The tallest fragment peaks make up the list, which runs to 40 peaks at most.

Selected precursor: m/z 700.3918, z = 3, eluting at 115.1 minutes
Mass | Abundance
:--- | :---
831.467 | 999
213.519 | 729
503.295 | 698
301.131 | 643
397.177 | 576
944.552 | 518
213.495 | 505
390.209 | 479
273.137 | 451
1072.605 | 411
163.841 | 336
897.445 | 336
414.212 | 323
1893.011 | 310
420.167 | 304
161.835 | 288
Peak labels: 273.137: a2, 301.131: b2, 390.209: y4, 414.212: b3, 503.295: y5, 831.467: y9, 897.445: b8-NH3, 944.552: y10, 1072.605: y11
First choice: NWLSVSNIIQLGGTIIGSAR, 0.90
PTMs: none
Formula: C93H155N27O28
Calculated mass: 2098.1535 Da
Bonds covered: 7 of 19
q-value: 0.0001
From protein: ATP-dependent 6-phosphofructokinase, liver type (PFKL, P17858)
Residues: 69-88
Protein's organism: Homo sapiens
Precursor neutral mass: 2098.154 Da
Peptide ends: one end was not made by the enzyme
Residues the ladder does not order: N1-W2, S4-I9, G12-I15, G17-R20

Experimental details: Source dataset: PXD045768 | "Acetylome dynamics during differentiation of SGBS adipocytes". The origin of the sample is Homo sapiens. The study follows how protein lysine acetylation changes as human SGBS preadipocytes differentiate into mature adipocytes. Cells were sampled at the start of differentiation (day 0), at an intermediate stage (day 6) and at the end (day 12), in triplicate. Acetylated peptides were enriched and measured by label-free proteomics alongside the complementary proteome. Recorded for this sample: strain: SGBS; material: differentiating adipocytes (cells); treatment: adipogenic differentiation; extract: acetyl-lysine immunoaffinity enriched peptides. Protease: trypsin. Tandem mass spectra were obtained on Q Exactive HF.